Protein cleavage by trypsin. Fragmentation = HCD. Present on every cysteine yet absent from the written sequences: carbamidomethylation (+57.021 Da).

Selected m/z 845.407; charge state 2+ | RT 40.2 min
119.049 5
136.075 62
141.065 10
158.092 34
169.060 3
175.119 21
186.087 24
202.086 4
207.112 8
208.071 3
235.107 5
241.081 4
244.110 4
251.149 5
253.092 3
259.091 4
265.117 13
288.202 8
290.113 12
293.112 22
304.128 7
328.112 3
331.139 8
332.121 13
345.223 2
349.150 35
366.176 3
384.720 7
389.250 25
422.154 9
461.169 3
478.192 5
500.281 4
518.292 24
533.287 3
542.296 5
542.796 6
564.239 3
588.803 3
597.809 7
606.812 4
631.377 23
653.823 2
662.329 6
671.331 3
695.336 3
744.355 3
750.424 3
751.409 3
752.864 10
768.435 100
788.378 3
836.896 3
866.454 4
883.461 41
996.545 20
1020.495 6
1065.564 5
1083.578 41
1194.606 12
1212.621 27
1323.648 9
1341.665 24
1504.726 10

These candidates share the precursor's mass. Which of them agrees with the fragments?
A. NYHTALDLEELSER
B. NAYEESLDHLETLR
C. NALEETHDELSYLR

Pick B, NAYEESLDHLETLR. b and y ions matched: 2 for A, 20 for B and 6 for C.

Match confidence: 99%
Peak annotations: imm Y at 136.075 | a2 at 158.092 | b2-NH3 at 169.060 | y1 at 175.119 | b2 at 186.087 | AY-CO internal at 207.112 | AY internal at 235.107 | EE-H2O internal at 241.081 | HL internal at 251.149 | DH internal at 253.092 | EE internal at 259.091 | YE-CO internal at 265.117 | y2 at 288.202 | YE internal at 293.112 | b3-H2O at 331.139 | b3-NH3 at 332.121 | b3 at 349.150 | LDH internal at 366.176 | y3 at 389.250 | YEE internal at 422.154 | b4-NH3 at 461.169 | b4 at 478.192 | y4-H2O at 500.281 | y4 at 518.292 | y9-H2O^2 at 533.287 | y9^2 at 542.296 | y9^2 iso1 at 542.796 | y10-H2O^2 at 597.809 | y10^2 at 606.812 | y5 at 631.377 | y11-H2O^2 at 662.329 | y11^2 at 671.331 | y12-NH3^2 at 744.355 | y6-H2O at 750.424 | y6-NH3 at 751.409 | y12^2 at 752.864 | y6 at 768.435 | y13^2 at 788.378 | precursor-NH3^2 at 836.896 | y7 at 883.461 | y8 at 996.545 | y9-H2O at 1065.564 | y9 at 1083.578 | y10-H2O at 1194.606 | y10 at 1212.621 | y11-H2O at 1323.648 | y11 at 1341.665 | y12 at 1504.726